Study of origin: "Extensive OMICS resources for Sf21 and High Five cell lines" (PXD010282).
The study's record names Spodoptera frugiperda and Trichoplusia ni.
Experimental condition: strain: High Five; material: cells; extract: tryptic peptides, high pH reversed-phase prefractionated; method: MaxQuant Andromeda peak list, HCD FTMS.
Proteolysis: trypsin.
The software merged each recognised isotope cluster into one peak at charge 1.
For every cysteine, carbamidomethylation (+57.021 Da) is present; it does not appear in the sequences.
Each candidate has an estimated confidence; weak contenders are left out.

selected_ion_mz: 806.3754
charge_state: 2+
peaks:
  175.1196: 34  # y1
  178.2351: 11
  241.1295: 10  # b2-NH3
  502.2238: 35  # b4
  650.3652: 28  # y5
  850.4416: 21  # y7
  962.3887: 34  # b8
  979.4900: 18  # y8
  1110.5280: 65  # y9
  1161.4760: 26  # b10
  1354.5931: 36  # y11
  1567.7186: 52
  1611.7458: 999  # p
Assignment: TREDMEAEAQYLR 0.99
Modifications: none; Error: +0.2 ppm; Intensity explained: 95%; Backbone bonds with an ion: 7 of 12; Protein: Nitrilase and fragile histidine triad fusion protein NitFhit (LOC113502432, A0A7E5WHF4); Neutral mass: 1610.736 Da; Stretches of unproven order: T1-R2, E3-D4, A7-E8, A9-Q10, Y11-L12